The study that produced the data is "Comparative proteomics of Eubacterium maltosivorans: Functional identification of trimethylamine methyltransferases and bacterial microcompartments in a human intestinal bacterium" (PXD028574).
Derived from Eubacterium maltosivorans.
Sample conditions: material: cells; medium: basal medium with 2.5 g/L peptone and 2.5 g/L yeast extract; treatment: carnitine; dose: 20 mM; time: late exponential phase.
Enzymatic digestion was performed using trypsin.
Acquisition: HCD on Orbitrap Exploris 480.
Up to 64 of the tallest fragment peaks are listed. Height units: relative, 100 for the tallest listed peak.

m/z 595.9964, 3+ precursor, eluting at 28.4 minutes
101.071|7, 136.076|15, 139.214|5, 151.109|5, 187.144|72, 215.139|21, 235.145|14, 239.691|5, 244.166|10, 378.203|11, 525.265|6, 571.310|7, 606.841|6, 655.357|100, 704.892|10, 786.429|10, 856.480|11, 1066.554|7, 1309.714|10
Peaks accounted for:
244.166 → y2 +PK
856.480 → y8
571.310 → y11++ +GDI
606.841 → y12++ +A
1309.714 → y13 +P
655.357 → y13++
704.892 → y14++ +V
786.429 → y15++ +Y
215.139 → b2 +TI
378.203 → b3 +Y
187.144 → a2
525.265 → int PAGDIA
136.076 → immonium Y
Peptide: TIYVPAGDIAKELGNPK
Assignment confidence: 0.90
Explained intensity: 87%; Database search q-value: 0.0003; From protein: 2-oxoacid:ferredoxin oxidoreductase subunit gamma (CPZ25_019430, A0A4P9CCN2); Location: 111-127